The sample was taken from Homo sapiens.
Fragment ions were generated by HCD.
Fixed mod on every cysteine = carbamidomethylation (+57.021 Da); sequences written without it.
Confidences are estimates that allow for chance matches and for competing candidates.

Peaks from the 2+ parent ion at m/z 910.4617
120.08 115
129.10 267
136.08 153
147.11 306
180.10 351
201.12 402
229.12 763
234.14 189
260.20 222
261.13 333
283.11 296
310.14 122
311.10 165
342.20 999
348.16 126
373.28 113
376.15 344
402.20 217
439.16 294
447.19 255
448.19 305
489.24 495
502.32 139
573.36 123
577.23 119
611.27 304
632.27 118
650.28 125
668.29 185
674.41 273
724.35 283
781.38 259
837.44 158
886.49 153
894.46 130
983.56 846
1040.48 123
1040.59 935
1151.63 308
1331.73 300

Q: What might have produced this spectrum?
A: DLLM[Oxidation]YQGPPDTAEIIK, probability 99%

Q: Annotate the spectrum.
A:
b3: 342.20
b2: 229.12
b4: 489.24
a2: 201.12
y1: 147.11
internal PPDTAE: 611.27
internal M[Oxidation]YQ: 439.16
y6: 674.41
y1-H2O: 129.10
y2: 260.20
Imm-Y: 136.08
y8: 886.49
y4: 502.32
y5: 573.36
internal PPD: 310.14
y3: 373.28

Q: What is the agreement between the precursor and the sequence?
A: By calculation the m/z is 910.4610, which means an error of +0.8 ppm.

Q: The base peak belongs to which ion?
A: mz=342.20; ion=b3; description=the first 3 residues (DLL), charge 1+

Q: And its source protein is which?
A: Alpha-ketoglutarate dehydrogenase component 4 (KGD4, P82909), residues 63 to 78.